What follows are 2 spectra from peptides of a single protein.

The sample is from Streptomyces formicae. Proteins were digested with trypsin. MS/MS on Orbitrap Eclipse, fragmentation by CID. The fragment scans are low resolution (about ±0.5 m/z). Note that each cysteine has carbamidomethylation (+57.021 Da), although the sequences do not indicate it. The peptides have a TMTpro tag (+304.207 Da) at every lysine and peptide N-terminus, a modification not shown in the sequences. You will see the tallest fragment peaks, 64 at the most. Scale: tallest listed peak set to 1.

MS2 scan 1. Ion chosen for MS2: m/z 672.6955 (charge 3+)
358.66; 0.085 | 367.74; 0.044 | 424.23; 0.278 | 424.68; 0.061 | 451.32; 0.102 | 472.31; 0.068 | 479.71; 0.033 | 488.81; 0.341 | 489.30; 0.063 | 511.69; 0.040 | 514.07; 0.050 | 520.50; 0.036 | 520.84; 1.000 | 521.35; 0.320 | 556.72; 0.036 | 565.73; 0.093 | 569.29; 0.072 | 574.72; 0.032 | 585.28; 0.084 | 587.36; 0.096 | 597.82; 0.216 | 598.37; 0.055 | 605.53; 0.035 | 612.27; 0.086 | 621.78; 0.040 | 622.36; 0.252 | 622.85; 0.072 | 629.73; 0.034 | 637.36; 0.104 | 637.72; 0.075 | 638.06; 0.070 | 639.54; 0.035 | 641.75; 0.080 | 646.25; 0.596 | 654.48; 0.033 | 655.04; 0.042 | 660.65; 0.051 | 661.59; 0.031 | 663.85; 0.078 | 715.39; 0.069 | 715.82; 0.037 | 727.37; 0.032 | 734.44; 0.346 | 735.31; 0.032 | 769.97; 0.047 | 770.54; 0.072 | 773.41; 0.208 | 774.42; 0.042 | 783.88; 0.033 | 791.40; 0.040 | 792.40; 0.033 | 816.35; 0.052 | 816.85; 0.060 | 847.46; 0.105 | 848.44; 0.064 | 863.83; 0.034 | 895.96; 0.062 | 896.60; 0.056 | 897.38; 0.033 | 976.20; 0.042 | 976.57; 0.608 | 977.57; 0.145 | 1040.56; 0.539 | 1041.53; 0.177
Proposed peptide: AQTELEPGLWDSPLR (confidence 0.99)
Peak identities:
b5^2 424.23
b6^2 488.81
y9^2 520.84
b8^2 565.73
y5-H2O 569.29
y10^2 585.28
y5 587.36
b9^2 622.36
y11^2 641.75
b10^2 715.39
b4 734.44
b4 M+1 735.31
y6 773.41
y6 M+1 774.42
b5 847.46
b5 M+1 848.44
b6 976.57
b6 M+1 977.57
y9 1040.56
y9 M+1 1041.53

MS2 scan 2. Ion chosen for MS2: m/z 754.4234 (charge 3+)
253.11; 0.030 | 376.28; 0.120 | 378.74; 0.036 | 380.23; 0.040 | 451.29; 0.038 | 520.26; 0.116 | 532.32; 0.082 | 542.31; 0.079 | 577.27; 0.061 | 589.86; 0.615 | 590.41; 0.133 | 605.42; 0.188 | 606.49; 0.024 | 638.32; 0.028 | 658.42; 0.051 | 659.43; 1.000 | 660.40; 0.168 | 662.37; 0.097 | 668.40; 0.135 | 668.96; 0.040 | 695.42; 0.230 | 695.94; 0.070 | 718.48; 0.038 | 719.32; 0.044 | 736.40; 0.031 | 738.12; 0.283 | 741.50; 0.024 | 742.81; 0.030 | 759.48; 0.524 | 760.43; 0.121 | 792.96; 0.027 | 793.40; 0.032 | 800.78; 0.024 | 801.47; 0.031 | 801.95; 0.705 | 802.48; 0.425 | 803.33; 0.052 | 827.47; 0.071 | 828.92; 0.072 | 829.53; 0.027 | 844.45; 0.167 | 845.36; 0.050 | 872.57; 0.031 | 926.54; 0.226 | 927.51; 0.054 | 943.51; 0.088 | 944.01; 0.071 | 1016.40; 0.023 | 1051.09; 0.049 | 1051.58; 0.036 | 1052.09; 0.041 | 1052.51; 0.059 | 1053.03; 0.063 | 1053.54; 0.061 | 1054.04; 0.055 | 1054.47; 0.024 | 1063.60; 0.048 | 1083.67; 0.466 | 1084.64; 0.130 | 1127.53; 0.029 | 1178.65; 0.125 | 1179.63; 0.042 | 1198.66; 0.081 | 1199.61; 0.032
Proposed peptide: APADPAVHDPNLPGPGK (confidence 0.99)
Peak identities:
b1 376.28
y5^2 380.23
y1 451.29
b8^2 532.32
y8^2 542.31
b9^2 589.86
y3 605.42
y3 M+1 606.49
b10^2 638.32
b4 659.43
b4 M+1 660.40
y4 662.37
y10^2 668.40
b11^2 695.42
y5-H2O 741.50
y5 759.48
y5 M+1 760.43
y13^2 801.95
b6 827.47
b14^2 828.92
y6 872.57
b7 926.54
b7 M+1 927.51
y16^2 943.51
b8 1063.60
y8 1083.67
y8 M+1 1084.64
b9 1178.65
b9 M+1 1179.63
y9 1198.66
y9 M+1 1199.61

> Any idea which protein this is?
Glutathione hydrolase proenzyme (KY5_6696, A0A291QJS0).

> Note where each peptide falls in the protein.
APADPAVHDPNLPGPGK (441-457), AQTELEPGLWDSPLR (519-533).

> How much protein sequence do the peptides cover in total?
5% coverage, from 32 of 584 residues.